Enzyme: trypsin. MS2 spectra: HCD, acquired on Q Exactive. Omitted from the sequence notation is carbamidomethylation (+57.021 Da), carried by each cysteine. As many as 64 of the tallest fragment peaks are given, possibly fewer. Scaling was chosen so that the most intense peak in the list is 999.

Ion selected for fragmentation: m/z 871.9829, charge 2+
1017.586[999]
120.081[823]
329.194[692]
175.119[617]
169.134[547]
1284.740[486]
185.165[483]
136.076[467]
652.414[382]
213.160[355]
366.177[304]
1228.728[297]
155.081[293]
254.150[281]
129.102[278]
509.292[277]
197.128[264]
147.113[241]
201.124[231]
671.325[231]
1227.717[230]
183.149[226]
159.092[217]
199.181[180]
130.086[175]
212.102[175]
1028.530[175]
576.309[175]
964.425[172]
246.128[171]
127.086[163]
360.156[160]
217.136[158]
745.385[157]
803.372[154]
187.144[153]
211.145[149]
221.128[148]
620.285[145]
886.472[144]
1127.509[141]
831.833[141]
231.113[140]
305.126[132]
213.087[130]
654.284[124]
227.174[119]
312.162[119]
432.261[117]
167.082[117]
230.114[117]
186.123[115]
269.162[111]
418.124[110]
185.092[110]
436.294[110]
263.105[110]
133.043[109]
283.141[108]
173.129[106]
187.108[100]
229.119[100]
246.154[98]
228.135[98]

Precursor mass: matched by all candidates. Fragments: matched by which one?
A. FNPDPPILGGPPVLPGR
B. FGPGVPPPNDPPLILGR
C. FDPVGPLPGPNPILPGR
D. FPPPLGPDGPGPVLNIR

Candidate C.

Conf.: high, 99%
Fragment ions: 175.119 is y1 | 329.194 is y3 | 652.414 is y6 | 432.261 is y8^2+ | 1017.586 is y10 | 509.292 is y10^2+ | 1227.717 is y12 | 1284.740 is y13 | 263.105 is b2 | 360.156 is b3 | 312.162 is y3-NH3 | 254.150 is internal PVG | 366.177 is internal PGPN | 120.081 is immonium F | 1228.728 is y12 isotope